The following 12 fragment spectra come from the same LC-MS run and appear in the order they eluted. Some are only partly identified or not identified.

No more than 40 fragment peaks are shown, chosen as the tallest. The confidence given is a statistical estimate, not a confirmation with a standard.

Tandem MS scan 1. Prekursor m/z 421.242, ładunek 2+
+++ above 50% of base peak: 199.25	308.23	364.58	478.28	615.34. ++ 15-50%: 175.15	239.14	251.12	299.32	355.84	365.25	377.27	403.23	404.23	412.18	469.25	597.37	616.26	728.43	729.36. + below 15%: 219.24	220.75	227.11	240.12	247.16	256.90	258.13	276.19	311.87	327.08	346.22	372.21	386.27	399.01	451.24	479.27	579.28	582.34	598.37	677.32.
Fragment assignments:
  276.19 y2
  377.27 y3
  478.28 y4
  615.34 y5
  308.23 y5++
  728.43 y6
  227.11 b2
  346.22 b3-H2O
  677.32 b6-H2O
  199.25 a2
  412.18 prec-H2O++
  479.27 y4 isotope
  616.26 y5 isotope
  729.36 y6 isotope
Suggested sequence: LLHTTEK, 0.85
Formula: C37H64N10O12
Share of listed intensity explained: 53%
Measured neutral mass: 840.469 Da

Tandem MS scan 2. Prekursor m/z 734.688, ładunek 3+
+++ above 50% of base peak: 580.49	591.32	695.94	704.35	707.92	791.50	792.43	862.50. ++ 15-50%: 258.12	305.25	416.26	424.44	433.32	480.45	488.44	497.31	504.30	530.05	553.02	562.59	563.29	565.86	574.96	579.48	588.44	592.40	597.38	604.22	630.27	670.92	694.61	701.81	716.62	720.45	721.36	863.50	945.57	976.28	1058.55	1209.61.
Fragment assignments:
  305.25 y3
  433.32 y4
  504.30 y5
  591.32 y6
  704.35 y7
  791.50 y8
  862.50 y9
  1209.61 y12
  497.31 b8++
  597.38 b10++
  670.92 b11++
  592.40 y6 isotope
  863.50 y9 isotope
Suggested sequence: QKDHVEQQEAM(ox)ASLSAQASK, 0.90
Formula: C89H148N28O35S
Share of listed intensity explained: 39%
Measured neutral mass: 2201.042 Da

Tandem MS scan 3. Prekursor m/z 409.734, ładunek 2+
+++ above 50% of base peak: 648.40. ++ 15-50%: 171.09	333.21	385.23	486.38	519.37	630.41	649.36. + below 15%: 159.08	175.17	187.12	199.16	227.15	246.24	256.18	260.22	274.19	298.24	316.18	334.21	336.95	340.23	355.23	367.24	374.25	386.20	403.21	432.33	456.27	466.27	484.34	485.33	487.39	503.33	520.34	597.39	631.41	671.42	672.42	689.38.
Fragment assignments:
  246.24 y2
  333.21 y3
  432.33 y4
  519.37 y5
  260.22 y5++
  648.40 y6
  171.09 b2
  486.38 b5
  672.42 b7
  630.41 y6-H2O
  487.39 b5 isotope
  520.34 y5 isotope
  649.36 y6 isotope
Suggested sequence: GLESVSVK, 0.95
Formula: C35H63N9O13
Share of listed intensity explained: 65%
Measured neutral mass: 817.453 Da

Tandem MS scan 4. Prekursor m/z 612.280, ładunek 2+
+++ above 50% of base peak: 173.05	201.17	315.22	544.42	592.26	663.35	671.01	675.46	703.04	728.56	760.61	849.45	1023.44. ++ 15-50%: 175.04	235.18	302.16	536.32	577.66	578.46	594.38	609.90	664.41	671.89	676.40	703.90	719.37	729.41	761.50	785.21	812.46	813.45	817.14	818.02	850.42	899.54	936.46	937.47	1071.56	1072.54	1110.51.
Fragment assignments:
  592.26 y6
  663.35 y7
  849.45 y8
  936.46 y9
  1023.44 y10
  1110.51 y11
  201.17 b2
  173.05 a2
  664.41 y7 isotope
  850.42 y8 isotope
  937.47 y9 isotope
Suggested sequence: LSSSWAGDDSAK, 0.95
Formula: C51H78N14O21
Share of listed intensity explained: 35%
Measured neutral mass: 1222.545 Da

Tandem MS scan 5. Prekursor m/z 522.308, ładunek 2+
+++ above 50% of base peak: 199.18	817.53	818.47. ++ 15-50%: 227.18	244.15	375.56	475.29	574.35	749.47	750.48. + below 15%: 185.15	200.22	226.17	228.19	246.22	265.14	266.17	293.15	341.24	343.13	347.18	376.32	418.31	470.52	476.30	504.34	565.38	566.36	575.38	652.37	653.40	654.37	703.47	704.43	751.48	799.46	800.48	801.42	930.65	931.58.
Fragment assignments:
  246.22 y2
  347.18 y3
  418.31 y4
  475.29 y5
  574.35 y6
  703.47 y7
  817.53 y8
  930.65 y9
  227.18 b2
  341.24 b3
  799.46 y8-H2O
  800.48 y8-NH3
  199.18 a2
  476.30 y5 isotope
  575.38 y6 isotope
  704.43 y7 isotope
  801.42 y8-NH3 isotope
  818.47 y8 isotope
  931.58 y9 isotope
Suggested sequence: LINEVGATVK, 0.99
Formula: C46H82N12O15
Share of listed intensity explained: 60%
Measured neutral mass: 1042.601 Da

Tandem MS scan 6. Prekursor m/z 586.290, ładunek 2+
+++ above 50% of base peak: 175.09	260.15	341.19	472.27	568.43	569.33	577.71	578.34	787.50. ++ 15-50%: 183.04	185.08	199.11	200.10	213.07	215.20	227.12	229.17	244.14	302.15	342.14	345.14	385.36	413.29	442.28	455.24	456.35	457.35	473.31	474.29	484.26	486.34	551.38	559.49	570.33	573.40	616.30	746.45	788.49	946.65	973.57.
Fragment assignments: none made
Suggested sequence: not identified
Measured neutral mass: 1170.565 Da

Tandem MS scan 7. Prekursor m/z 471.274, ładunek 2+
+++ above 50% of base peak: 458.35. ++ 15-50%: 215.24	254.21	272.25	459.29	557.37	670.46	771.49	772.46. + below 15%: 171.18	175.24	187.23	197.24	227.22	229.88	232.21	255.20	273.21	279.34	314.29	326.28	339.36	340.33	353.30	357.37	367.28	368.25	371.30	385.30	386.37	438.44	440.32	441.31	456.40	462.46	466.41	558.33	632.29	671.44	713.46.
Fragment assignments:
  175.24 y1
  232.21 y2
  458.35 y4
  229.88 y4++
  557.37 y5
  279.34 y5++
  670.46 y6
  771.49 y7
  171.18 b2
  272.25 b3
  385.30 b4
  215.24 y2-NH3
  440.32 y4-H2O
  441.31 y4-NH3
  254.21 b3-H2O
  367.28 b4-H2O
  466.41 b5-H2O
  357.37 a4
  456.40 a5
  462.46 prec-H2O++
  368.25 b4-H2O isotope
  386.37 b4 isotope
  459.29 y4 isotope
  558.33 y5 isotope
  671.44 y6 isotope
  772.46 y7 isotope
Suggested sequence: GITLVPEGR, 0.95
Formula: C41H72N12O13
Share of listed intensity explained: 89%
Measured neutral mass: 940.533 Da

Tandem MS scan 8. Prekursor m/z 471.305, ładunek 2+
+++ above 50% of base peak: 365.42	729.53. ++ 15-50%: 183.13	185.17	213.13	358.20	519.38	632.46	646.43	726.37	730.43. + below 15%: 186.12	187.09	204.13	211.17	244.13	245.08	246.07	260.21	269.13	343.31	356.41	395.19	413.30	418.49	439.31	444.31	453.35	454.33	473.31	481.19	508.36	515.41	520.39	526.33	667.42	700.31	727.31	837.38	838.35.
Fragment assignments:
  204.13 y2
  519.38 y5
  260.21 y5++
  632.46 y6
  729.53 y7
  365.42 y7++
  213.13 b2
  356.41 y7-H2O++
  185.17 a2
  520.39 y5 isotope
  730.43 y7 isotope
Suggested sequence: VLPITTIGK, 0.85
Formula: C44H80N10O12
Share of listed intensity explained: 53%
Measured neutral mass: 940.595 Da

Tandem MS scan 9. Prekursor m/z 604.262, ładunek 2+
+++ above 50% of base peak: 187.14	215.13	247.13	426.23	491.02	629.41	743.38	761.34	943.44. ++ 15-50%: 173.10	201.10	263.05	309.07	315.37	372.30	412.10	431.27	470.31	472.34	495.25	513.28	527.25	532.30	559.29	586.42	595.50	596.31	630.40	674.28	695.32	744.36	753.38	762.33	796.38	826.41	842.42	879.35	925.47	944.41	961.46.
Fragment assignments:
  247.13 y2
  796.38 y7
  412.10 b3
  559.29 b4
  674.28 b5
  761.34 b6
  961.46 b8
  842.42 b7-H2O
  943.44 b8-H2O
  595.50 prec-H2O++
  762.33 b6 isotope
  944.41 b8-H2O isotope
Suggested sequence: FTYM(ox)DSVTID, 0.98
Formula: C53H78N10O20S
Share of listed intensity explained: 31%
Measured neutral mass: 1206.509 Da

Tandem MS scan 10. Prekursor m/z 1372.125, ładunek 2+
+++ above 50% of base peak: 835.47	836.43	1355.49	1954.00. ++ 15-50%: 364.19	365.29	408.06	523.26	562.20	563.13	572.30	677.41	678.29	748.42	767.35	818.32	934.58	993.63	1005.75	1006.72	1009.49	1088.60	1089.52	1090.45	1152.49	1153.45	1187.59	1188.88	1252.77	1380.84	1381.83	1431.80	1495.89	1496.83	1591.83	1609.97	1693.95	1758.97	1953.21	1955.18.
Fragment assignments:
  677.41 y6
  748.42 y7
  835.47 y8
  934.58 y9
  1005.75 y10
  1152.49 y11
  1609.97 y16
  364.19 b3
  1591.83 b14
  836.43 y8 isotope
  1153.45 y11 isotope
Suggested sequence: TFDFSEPYFDSGVVM(ox)AVSASNDTIK, 0.90
Formula: C122H179N27O43S
Share of listed intensity explained: 34%
Measured neutral mass: 2742.235 Da

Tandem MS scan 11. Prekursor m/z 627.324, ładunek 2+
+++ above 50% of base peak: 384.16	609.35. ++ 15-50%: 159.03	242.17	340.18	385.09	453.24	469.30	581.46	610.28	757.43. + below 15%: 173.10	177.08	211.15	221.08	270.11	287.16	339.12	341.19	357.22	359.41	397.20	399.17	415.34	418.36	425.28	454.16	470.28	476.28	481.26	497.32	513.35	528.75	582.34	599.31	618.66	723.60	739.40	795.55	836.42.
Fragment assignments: none made
Suggested sequence: unidentified
Measured neutral mass: 1252.633 Da

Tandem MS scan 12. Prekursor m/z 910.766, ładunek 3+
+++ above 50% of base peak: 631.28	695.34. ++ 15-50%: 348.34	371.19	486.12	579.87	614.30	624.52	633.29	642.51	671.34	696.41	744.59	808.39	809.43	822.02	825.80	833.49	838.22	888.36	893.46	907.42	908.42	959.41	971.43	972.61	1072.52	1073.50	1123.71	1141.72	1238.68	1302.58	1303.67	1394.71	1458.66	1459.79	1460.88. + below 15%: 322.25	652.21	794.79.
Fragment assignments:
  322.25 y2
  695.34 y5
  348.34 y5++
  808.39 y6
  971.43 y7
  1302.58 y10
  1458.66 y12
  959.41 b10
  486.12 b5-H2O or y7++
  1072.52 y8 or b11
  696.41 y5 isotope
  972.61 y7 isotope
  1303.67 y10 isotope
  1459.79 y12 isotope
Suggested sequence: TSEDALADGVLSIGVDDTYLPM(ox)EFR, 0.90
Formula: C118H184N28O44S
Share of listed intensity explained: 45%
Measured neutral mass: 2729.276 Da

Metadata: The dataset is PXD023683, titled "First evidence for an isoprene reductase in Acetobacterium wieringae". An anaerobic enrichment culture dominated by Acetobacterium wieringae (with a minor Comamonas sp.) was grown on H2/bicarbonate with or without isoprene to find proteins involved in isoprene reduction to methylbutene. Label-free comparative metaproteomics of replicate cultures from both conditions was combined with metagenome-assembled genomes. Experimental condition: organism: enrichment culture (Acetobacterium wieringae and Comamonas sp.); material: cells; medium: H2/bicarbonate minimal medium; treatment: no isoprene; time: 10 days. Proteolysis: trypsin. MS instrument: Orbitrap Fusion Lumos | fragmentation: HCD. Fragment m/z values are accurate only to about 0.5.